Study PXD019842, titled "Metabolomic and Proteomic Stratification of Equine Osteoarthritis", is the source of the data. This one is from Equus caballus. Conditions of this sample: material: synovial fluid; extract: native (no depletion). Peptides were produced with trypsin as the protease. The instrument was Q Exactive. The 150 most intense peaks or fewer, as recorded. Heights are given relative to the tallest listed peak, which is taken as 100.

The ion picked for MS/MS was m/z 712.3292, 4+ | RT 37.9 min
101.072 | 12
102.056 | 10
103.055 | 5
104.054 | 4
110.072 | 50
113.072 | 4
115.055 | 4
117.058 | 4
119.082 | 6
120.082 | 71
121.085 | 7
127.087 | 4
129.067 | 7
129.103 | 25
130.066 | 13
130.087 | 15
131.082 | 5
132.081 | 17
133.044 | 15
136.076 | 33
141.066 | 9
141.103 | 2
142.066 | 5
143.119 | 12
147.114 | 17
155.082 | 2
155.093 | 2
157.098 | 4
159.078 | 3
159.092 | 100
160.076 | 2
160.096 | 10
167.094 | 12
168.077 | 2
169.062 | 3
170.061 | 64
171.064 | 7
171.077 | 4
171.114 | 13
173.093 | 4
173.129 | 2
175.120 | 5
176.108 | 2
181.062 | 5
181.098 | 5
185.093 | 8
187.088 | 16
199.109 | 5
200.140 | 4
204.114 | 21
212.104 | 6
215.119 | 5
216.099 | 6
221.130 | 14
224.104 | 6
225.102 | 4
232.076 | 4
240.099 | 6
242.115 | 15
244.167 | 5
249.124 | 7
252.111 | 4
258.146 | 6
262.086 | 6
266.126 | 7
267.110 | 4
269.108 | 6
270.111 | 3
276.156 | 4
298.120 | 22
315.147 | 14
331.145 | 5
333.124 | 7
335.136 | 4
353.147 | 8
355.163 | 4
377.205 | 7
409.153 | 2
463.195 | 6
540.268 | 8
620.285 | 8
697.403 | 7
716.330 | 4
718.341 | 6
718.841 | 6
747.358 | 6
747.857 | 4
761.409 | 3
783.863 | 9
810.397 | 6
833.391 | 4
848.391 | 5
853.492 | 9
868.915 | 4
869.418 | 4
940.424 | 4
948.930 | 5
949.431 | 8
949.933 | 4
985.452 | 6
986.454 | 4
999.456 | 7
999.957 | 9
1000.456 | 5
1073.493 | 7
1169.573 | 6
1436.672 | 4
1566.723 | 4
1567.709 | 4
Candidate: WQQGTTFTC(cam)AVMHEALHNH(cam)YTEK 0.70; another sequence or form 0.30
What each peak is: y1 147.11 | y2 276.16 | y3 377.21 | y4 540.27 | y6 848.39 | y7 985.45 | y9 1169.57 | y11^2+ 718.34 | y12 1566.72 | y12^2+ 783.86 | y13^2+ 833.39 | y14^2+ 868.92 | y15^2+ 948.93 | y16^2+ 999.46 | b2 315.15 | b17^2+ 999.96 | y1-H2O 129.10 | y1-NH3 130.09 | y2-H2O 258.15 | y15-NH3^2+ 940.42 | b2-NH3 298.12 | precursor^3+ 949.43 | GT-CO internal 131.08 | GT-H2O internal 141.07 | AV-CO internal 143.12 | GT internal 159.08 | AV internal 171.11 | TF-CO internal 221.13 | C(cam)A internal 232.08 | TF internal 249.12 | HN internal 252.11 | TC(cam) internal 262.09 | HE internal 267.11 | MH internal 269.11 | C(cam)AV internal 331.15 | TC(cam)A internal 333.12 | FTC(cam) internal 409.15 | immonium Q 101.07 | immonium E 102.06 | immonium M 104.05 | immonium H 110.07 | immonium F 120.08 | immonium C(cam) 133.04 | immonium Y 136.08 | immonium W 159.09 | immonium F iso1 121.09 | immonium W iso1 160.10 | y11^2+ iso1 718.84 | y14^2+ iso1 869.42 | y7 iso1 986.45 | b17^2+ iso1 1000.46